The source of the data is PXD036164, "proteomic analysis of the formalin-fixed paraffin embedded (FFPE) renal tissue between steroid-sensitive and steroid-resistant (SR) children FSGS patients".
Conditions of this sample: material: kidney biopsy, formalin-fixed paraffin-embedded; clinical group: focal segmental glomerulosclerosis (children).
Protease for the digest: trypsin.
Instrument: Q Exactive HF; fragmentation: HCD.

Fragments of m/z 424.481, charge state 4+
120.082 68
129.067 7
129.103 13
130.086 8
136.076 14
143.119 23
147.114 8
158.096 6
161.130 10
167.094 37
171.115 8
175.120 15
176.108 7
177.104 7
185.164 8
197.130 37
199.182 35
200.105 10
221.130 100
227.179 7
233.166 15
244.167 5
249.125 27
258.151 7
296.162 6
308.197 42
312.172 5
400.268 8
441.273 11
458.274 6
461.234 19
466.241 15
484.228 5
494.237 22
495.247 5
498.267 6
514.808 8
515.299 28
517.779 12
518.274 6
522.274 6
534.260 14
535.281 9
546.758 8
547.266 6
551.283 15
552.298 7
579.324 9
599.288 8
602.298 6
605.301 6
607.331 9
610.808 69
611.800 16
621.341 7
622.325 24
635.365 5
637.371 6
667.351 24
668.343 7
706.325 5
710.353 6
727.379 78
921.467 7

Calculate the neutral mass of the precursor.
Neutral mass: 1693.895 Da; formula: (m/z − 1.00728) × 4.

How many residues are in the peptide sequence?
Its length is 14 residues.

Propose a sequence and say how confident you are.
#1 TFIIGELH[+57.0215]PDDRPK	very likely

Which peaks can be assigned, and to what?
a2: 221.130
y6: 727.379
y10^2: 610.808
immonium F: 120.082
II-CO internal: 199.182
y4: 515.299
b2: 249.125
y11^2: 667.351
IG-CO internal: 143.119
GELH[+57.0215] internal: 494.237
y7^2: 461.234
y1-H2O: 129.103
y8^2: 517.779
IG internal: 171.115
y1-NH3: 130.086
y3: 400.268
y1: 147.114
y4^2: 258.151
y7: 921.467
II internal: 227.179
y4-NH3: 498.267
y10-NH3^2: 602.298
y6-NH3: 710.353
y2: 244.167

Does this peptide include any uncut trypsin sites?
None.

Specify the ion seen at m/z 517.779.
m/z: 517.779 | Ion: y8^2 | Description: the last 8 residues (LHPDDRPK), charge 2+